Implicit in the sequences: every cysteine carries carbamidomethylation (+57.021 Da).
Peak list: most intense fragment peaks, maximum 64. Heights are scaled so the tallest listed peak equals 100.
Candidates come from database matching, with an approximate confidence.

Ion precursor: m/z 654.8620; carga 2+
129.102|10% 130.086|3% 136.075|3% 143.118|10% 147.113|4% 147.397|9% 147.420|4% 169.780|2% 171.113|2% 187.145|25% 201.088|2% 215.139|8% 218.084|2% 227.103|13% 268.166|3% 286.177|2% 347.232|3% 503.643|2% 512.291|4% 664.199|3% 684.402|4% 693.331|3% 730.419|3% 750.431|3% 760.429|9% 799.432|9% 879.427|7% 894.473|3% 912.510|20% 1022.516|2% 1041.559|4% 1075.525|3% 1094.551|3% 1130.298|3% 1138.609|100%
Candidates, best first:
#1 AVPEIDHTVSLK	99%
Modified residues: none
Formula: C58H97N15O19
Calculated mass: 1307.7085 Da
Explained intensity: 64%
Bonds covered: 7 of 11
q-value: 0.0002
Protein: Uncharacterized protein LOC113508667 (LOC113508667, A0A7E5X2W0)
Protein positions: 207-218
Precursor neutral mass: 1307.709 Da
Residues the ladder does not order: A1-V2, H7-V9, S10-L11
Fragment annotation:
- y_1, 147.113
- y_3, 347.232
- y_6, 684.402
- y_7, 799.432
- y_8, 912.510
- y_9, 1041.559
- y_10, 1138.609
- b_2, 171.113
- b_3, 268.166
- y_1-18, 129.102
- y_1-17, 130.086
- a_2, 143.118
- int PE, 227.103

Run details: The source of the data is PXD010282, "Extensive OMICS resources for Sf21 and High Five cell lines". Species in the dataset: Spodoptera frugiperda and Trichoplusia ni. Peptides were generated by digestion with trypsin. Charge deconvolution was applied to those fragments whose charge was readable.